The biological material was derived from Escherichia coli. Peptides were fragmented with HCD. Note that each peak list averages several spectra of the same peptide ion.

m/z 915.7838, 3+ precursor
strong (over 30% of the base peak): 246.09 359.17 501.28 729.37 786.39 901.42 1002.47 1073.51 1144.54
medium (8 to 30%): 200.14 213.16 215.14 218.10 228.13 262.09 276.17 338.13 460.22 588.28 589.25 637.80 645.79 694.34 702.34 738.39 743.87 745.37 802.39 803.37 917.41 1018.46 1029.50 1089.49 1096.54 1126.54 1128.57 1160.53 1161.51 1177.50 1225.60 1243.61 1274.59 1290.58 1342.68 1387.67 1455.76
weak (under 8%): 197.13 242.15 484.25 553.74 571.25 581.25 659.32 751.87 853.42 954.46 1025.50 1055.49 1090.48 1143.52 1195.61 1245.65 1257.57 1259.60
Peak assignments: 276.17 [y2] | 501.28 [y4] | 729.37 [y6] | 786.39 [y7] | 901.42 [y8] | 1002.47 [y9] | 1073.51 [y10] | 1144.54 [y11] | 1243.61 [y12] | 1342.68 [y13] | 1455.76 [y14] | 246.09 [b2] | 359.17 [b3] | 460.22 [b4] | 588.28 [b6] | 659.32 [b7] | 1177.50 [b12] | 1290.58 [b13] | 484.25 [y4-NH3] | 1055.49 [y10-H2O] | 1126.54 [y11-H2O] | 1225.60 [y12-H2O] | 571.25 [b6-NH3] | 218.10 [a2] | 197.13 [internal-IT-H2O] | 213.16 [internal-LV] | 215.14 [internal-IT] | 242.15 [internal-VAA]
Top hit: NMITGAAQMDG(ox)AILVVAATDGPMPQTR (99%)
PTMs: oxidation on G11
Explained intensity: 61%
Backbone bonds with an ion: 17 of 26
Stretches of unproven order: N1-M2, G5-A6, Q8-A12, P22-M23, P24-Q25, T26-R27